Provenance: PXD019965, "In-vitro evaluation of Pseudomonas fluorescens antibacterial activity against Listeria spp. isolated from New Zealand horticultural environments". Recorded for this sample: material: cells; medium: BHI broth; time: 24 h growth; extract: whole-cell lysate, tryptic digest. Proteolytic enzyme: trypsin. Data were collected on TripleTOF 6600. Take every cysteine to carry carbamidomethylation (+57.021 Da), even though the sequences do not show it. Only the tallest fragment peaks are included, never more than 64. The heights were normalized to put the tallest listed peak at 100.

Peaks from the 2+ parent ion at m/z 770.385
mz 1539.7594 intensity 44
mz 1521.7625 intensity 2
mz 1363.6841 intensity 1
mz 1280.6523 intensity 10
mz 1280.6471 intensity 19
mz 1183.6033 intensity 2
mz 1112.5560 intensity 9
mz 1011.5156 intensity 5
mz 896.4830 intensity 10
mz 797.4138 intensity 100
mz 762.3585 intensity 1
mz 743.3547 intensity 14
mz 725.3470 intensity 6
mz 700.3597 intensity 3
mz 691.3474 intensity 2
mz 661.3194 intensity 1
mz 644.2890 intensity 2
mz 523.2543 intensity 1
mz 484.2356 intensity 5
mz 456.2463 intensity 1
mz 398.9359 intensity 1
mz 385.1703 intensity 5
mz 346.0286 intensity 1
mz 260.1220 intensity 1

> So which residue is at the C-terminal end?
Lysine, symbol K.

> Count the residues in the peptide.
It has 15 residues.

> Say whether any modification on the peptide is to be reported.
None to report.

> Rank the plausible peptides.
SATPATDVPPAQEQK
Certainty: confident

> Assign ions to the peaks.
b(3) = 260.12, internal PATD = 385.17, internal PATDV = 484.24, internal PPAQE = 523.25, b(7) = 644.29, y(13)²⁺ = 691.35, y(6) = 700.36, b(8)-H2O = 725.35, b(8) = 743.35, y(7) = 797.41, y(8) = 896.48, y(9) = 1011.52, y(10) = 1112.56, y(11) = 1183.60, y(12) = 1280.65, y(13)-H2O = 1363.68, precursor = 1539.76

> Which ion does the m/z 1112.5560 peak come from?
m/z 1112.5560, ion y(10), the last 10 residues (TDVPPAQEQK), charge 1+.

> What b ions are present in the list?
b3, b7 and b8.

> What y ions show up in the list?
y6, y7, y8, y9, y10, y11, y12 and y13.